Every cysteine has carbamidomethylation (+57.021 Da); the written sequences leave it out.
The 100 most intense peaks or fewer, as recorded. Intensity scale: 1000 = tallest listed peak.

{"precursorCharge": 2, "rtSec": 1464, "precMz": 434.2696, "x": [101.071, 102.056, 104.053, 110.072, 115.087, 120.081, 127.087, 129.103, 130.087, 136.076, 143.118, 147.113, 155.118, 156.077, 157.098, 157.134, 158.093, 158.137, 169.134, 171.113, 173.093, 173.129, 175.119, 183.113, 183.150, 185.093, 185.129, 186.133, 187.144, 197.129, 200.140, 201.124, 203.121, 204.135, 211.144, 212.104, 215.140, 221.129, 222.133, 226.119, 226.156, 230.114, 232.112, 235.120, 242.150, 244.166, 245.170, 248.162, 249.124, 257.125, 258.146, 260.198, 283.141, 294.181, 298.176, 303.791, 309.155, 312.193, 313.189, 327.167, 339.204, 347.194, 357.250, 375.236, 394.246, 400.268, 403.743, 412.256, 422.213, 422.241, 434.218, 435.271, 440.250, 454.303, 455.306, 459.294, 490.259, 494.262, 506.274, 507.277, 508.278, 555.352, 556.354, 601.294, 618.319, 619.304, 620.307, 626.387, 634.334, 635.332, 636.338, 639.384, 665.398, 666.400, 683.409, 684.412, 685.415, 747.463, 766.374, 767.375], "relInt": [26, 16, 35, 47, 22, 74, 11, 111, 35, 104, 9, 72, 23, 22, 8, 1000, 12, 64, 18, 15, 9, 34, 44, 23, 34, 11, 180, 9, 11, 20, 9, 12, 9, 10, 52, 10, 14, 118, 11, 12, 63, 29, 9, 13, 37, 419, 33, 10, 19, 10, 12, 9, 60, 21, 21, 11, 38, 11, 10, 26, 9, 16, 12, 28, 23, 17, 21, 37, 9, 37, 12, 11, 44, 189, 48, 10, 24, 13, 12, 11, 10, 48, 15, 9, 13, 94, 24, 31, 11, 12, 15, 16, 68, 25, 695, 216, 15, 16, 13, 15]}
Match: AIGATPLPK
Confidence: almost certain, 99%
PTMs: none
Molecular formula: C40H70N10O11
Error: +2.4 ppm
Explained intensity: 70%
Bonds covered: 7 of 8
Precursor neutral mass: 866.525 Da
Peak annotations: 129.103 -> y1-H2O | 130.087 -> y1-NH3 | 143.118 -> internal IG-CO | 147.113 -> y1 | 157.134 -> a2 | 158.137 -> a2 iso1 | 171.113 -> internal IG | 173.093 -> internal AT | 183.150 -> internal PL-CO | 185.129 -> b2 | 186.133 -> b2 iso1 | 211.144 -> internal PL | 212.104 -> internal GAT-H2O | 226.156 -> y2-H2O | 230.114 -> internal GAT | 242.150 -> b3 | 244.166 -> y2 | 245.170 -> y2 iso1 | 294.181 -> internal TPL-H2O | 312.193 -> internal TPL | 313.189 -> b4 | 327.167 -> internal GATP | 357.250 -> y3 | 454.303 -> y4 | 455.306 -> y4 iso1 | 555.352 -> y5 | 556.354 -> y5 iso1 | 626.387 -> y6 | 665.398 -> y7-H2O | 666.400 -> y7-H2O iso1 | 683.409 -> y7 | 684.412 -> y7 iso1 | 685.415 -> y7 iso2

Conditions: The sample originates from Actinia fragacea. Experimental condition: extract: SDT buffer protein extract, trypsin digest. Enzyme used for proteolysis: trypsin. Run on Q Exactive HF, fragmented with HCD.